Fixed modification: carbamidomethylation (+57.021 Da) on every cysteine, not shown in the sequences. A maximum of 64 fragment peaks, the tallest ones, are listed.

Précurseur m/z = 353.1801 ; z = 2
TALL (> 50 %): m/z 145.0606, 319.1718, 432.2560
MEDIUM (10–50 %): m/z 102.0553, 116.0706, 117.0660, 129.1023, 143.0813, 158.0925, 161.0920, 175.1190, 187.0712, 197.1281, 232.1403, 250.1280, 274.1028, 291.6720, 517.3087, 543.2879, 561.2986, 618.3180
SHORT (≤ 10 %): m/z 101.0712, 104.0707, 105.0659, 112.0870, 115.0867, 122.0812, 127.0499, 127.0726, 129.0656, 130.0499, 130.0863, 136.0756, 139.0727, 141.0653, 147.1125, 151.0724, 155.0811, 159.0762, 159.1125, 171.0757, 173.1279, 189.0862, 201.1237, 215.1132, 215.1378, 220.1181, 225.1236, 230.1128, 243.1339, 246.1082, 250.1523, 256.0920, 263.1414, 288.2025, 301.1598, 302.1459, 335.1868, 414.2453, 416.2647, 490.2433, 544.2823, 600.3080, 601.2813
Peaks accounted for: 175.1190 is y1; 232.1403 is y2; 319.1718 is y3; 432.2560 is y4; 561.2986 is y5; 618.3180 is y6; 145.0606 is b2; 274.1028 is b3; 158.0925 is y1-NH3; 215.1132 is y2-NH3; 301.1598 is y3-H2O; 302.1459 is y3-NH3; 414.2453 is y4-H2O; 543.2879 is y5-H2O; 600.3080 is y6-H2O; 127.0499 is b2-H2O; 256.0920 is b3-H2O; 117.0660 is a2; 246.1082 is a3; 159.0762 is internal GE-CO; 173.1279 is internal LS-CO; 187.0712 is internal GE; 201.1237 is internal LS; 215.1378 is internal EL-CO; 225.1236 is internal EL-H2O; 243.1339 is internal EL; 102.0553 is imm(E); 112.0870 is imm(R-NH3)
Sequence: SGELSGR (secure)
Modified residues: none; Formula: C27H48N10O12; Mass error: +0.5 ppm; Bonds covered: 6 of 6; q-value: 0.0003; Protein: Nucleoporin NSP1-like C-terminal domain-containing protein (AXG93_1052s1190, A0A176VWN8); Protein's organism: Marchantia polymorpha; Observed mass: 704.346 Da

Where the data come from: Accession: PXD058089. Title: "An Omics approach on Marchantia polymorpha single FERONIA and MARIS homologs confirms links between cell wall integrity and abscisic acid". Species: Marchantia polymorpha. The sample: run type: fraction series; material: thallus with rhizoids; pooled conditions: Tak-1, Tak-2, Mpfer-1, Mpmri-1; extract: strong cation exchange fractionation; fraction: SCX fraction 6. Proteins were digested with trypsin. The fragmentation method was HCD, and the measurements were made on Q Exactive Plus.